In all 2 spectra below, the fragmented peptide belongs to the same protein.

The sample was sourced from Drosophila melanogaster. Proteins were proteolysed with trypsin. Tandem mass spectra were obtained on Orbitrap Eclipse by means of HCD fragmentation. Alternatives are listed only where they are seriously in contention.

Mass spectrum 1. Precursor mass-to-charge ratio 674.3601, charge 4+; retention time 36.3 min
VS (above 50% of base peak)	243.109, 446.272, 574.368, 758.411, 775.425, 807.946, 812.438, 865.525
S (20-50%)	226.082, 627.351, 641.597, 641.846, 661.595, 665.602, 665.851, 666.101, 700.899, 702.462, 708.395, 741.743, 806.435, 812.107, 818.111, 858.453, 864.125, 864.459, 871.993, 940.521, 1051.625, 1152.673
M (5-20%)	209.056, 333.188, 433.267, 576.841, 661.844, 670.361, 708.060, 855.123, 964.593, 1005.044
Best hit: NQQTTIEHKVDTFTSVYKKLTGR
Confidence: almost certain
Identified fragments: y3 333.19, y4 446.27, y5 574.37, y6 702.46, y7 865.53, y7++ 433.27, y8 964.59, y9 1051.63, y10 1152.67, y10++ 576.84, y12++ 700.90, y13++ 758.41, y14++ 807.95, y15++ 871.99, y16++ 940.52, y16+++ 627.35, y17++ 1005.04, y17+++ 670.36, y18+++ 708.06, y19+++ 741.74, y20+++ 775.43, y21+++ 818.11, b2 243.11, b2-NH3 226.08, y18+++ 13C 708.40

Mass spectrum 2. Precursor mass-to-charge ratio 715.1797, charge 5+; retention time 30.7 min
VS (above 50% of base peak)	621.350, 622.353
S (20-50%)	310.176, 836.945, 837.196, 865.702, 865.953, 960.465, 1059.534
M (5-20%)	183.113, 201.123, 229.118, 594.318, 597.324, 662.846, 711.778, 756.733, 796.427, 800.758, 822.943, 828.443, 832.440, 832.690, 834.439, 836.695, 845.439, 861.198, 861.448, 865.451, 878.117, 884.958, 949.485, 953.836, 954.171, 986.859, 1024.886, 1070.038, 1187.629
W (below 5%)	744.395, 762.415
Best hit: LDGSQLVKVHLDKNQQTTIEHKVDTFTSVYK
Confidence: almost certain
Identified fragments: y2 310.18, y5 597.32, y6 744.40, y7 845.44, y8 960.47, y9 1059.53, y10 1187.63, y10++ 594.32, y11++ 662.85, y14++ 834.44, y15++ 884.96, y18++ 1070.04, y22+++ 878.12, y24+++ 953.84, y25+++ 986.86, b2 229.12, a2 201.12, precursor-NH3^5 711.78, y24+++ 13C 954.17

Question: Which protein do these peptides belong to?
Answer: Small ribosomal subunit protein eS7 (RpS7, Q9VA91).

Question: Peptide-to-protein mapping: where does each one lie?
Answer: LDGSQLVKVHLDKNQQTTIEHKVDTFTSVYK (146-176), NQQTTIEHKVDTFTSVYKKLTGR (159-181).

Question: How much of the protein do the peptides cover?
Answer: 36 of 194 residues; coverage 19%.